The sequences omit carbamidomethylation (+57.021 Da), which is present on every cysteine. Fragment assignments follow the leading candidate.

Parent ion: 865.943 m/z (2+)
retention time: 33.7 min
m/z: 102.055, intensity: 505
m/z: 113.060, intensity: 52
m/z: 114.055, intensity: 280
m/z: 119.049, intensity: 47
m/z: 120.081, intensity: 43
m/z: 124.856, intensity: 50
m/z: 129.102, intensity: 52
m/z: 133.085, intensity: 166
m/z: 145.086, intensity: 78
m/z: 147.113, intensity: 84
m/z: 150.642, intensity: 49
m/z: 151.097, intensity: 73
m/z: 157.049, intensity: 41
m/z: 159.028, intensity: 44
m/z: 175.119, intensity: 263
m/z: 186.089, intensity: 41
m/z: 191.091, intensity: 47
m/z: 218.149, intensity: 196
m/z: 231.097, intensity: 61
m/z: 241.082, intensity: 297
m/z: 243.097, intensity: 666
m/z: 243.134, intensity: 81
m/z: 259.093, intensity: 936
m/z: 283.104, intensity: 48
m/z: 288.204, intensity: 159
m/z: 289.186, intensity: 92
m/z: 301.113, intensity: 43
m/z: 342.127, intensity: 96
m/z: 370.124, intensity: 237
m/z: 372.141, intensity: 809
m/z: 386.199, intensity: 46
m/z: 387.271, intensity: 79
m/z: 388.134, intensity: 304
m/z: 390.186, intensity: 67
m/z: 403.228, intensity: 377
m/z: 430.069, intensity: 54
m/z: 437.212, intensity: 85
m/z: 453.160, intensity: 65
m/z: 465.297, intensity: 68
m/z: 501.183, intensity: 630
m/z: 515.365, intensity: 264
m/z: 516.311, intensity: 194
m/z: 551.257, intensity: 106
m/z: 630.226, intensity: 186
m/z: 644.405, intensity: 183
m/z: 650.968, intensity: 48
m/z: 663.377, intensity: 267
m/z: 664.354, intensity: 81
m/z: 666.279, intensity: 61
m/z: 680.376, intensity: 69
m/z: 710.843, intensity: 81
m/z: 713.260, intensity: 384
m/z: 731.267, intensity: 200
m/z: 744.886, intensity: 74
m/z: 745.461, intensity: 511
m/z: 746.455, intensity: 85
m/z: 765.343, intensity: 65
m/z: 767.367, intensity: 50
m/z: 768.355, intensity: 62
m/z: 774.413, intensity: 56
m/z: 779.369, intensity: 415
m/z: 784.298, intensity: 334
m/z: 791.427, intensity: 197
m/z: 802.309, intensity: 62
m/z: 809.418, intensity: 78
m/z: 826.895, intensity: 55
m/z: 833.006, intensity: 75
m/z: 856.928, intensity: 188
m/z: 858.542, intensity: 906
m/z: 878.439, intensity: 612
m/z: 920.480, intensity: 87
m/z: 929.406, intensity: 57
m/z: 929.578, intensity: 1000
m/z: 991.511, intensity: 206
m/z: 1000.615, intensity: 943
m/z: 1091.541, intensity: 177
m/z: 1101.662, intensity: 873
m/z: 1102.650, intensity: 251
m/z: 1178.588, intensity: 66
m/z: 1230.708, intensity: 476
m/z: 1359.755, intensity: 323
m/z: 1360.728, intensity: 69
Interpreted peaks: 175.119: y1 +R | 288.204: y2 +I | 387.271: y3 +V | 515.365: y4 +K | 644.405: y5 +E | 745.461: y6 +T | 858.542: y7 +L | 929.578: y8 +A | 465.297: y8 2+ | 1000.615: y9 +A | 1101.662: y10 +T | 1230.708: y11 +E | 1359.755: y12 +E | 680.376: y12 2+ | 809.418: y14 2+ +EE | 114.055: b1 +[Acetyl]-A | 243.097: b2 +E | 372.141: b3 +E | 501.183: b4 +E | 630.226: b5 +E | 731.267: b6 +T | 802.309: b7 +A | 713.260: b6-H2O | 784.298: b7-H2O | 856.928: prec-H2O 2+ | 231.097: internal-ET | 241.082: internal-EE-H2O | 259.093: internal-EE | 370.124: internal-EEE-H2O | 388.134: internal-EEE | 102.055: imm. E
Top candidate: [Acetyl]-AEEEETAALTEKVIR
Reliability: 99%
Mods: acetylation on the N-terminus; Elemental formula: C73H123N19O29; Theoretical neutral mass: 1729.8734 Da; Matched intensity: 69%; Backbone bonds with an ion: 14 of 14; Protein: Adenylate kinase 7 (AK7, Q96M32); Neutral mass: 1729.871 Da

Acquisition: Sample: Homo sapiens. Sample details: material: ejaculated spermatozoa. The enzyme used for digestion was trypsin. The fragmentation method was HCD.